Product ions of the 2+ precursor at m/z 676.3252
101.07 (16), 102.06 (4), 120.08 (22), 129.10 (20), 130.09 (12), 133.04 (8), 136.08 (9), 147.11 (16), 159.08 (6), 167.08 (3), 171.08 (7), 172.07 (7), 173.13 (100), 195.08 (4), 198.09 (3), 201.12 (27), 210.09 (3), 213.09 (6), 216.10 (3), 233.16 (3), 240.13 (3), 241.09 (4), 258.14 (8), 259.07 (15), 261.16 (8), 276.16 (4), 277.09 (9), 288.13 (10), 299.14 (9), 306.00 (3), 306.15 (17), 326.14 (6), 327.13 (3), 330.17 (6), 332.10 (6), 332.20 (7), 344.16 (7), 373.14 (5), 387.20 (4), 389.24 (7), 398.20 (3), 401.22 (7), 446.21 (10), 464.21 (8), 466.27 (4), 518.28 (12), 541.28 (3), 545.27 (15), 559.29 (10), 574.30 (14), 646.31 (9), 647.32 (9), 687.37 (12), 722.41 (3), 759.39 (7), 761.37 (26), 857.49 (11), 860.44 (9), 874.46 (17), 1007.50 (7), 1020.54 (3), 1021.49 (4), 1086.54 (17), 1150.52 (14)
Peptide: GNC(cam)YGIIGANGAGK, 0.95
Modifications: carbamidomethylation on C3
Elemental formula: C56H90N18O19S
Calculated mass: 1350.6350 Da
Precursor mass error: +0.6 ppm
Matched intensity: 20%
Bond coverage: 7 of 13
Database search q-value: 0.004
Measured neutral mass: 1350.636 Da
Annotation: 129.10 y1-H2O, 147.11 y1, 574.30 y7, 687.37 y8, 130.09 y1-NH3, 857.49 y10, 136.08 imm Y, 133.04 imm C(cam), 258.14 y3-NH3, 332.20 y4, 172.07 b2, 332.10 b3, 1020.54 y11
Another precursor seems to contribute: TVEM(ox)INEELEK (2+, m/z 675.83): 201.12 b2, 276.16 y2, 330.17 b3, 389.24 y3, 518.28 y4, 761.37 y6, 874.46 y7, 1021.49 y8

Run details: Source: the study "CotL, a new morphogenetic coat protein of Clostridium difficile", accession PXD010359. The sample is from Clostridioides difficile 630. Sample conditions: strain: 630; material: spores; extract: total spore proteins, urea 8 M. The enzyme used for digestion was trypsin. Peptides were fragmented with HCD and the spectra were recorded on Q Exactive HF.